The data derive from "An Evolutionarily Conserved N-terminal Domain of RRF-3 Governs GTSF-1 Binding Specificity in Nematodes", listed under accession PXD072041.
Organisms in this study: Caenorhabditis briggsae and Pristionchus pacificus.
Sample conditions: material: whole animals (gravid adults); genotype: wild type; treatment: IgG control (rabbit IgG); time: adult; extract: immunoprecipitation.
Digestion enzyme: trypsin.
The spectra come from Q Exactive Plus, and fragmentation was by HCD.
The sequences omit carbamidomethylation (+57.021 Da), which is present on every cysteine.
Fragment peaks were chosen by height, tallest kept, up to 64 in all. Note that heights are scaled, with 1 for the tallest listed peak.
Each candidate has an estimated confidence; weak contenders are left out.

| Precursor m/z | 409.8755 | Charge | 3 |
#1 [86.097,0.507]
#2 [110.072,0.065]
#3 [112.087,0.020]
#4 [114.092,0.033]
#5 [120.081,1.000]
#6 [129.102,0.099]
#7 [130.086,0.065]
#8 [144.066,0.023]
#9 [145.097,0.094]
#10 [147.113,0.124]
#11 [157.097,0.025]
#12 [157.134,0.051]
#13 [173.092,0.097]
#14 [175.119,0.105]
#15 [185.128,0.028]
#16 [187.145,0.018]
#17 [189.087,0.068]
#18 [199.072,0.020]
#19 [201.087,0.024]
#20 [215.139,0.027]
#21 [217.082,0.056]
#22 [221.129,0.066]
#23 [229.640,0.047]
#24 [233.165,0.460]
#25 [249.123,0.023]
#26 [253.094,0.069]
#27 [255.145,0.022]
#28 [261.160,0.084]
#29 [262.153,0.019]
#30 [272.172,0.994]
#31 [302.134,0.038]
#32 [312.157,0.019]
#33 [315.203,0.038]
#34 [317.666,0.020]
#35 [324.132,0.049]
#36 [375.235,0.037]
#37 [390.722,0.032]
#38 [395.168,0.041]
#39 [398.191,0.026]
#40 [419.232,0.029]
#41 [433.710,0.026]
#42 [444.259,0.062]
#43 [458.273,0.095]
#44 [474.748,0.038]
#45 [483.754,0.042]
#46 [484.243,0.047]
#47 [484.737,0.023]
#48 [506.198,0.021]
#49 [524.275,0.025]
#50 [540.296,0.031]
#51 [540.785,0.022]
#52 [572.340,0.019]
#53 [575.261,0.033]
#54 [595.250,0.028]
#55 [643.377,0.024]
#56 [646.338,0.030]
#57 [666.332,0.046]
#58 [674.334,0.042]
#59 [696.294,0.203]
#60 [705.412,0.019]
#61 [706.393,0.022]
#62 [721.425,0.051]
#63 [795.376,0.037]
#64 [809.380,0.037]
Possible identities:
1. FLTAEAAHDPR, probability 99%
PTMs: none
Chemical formula: C54H82N16O17
Bonds covered: 6 of 10
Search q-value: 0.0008
Protein's organism: Pristionchus pacificus
Order not shown by the fragments: F1-L2, A6-D9
Explained peaks: F immonium at 120.081, y2 at 272.172, L/I immonium at 86.097, a2 at 233.165, y1 at 175.119, internal TA at 173.092, internal TA-CO at 145.097, b2 at 261.160, internal HD at 253.094, H immonium at 110.072, internal AHD at 324.132, y6 at 666.332, internal AAHD at 395.168, internal TAE at 302.134, y7 at 795.376, internal LT at 215.139, y8++ at 433.710, y7++ at 398.191, internal AE at 201.087, y2-NH3 at 255.145, R-NH3 immonium at 112.087, internal LT-CO at 187.145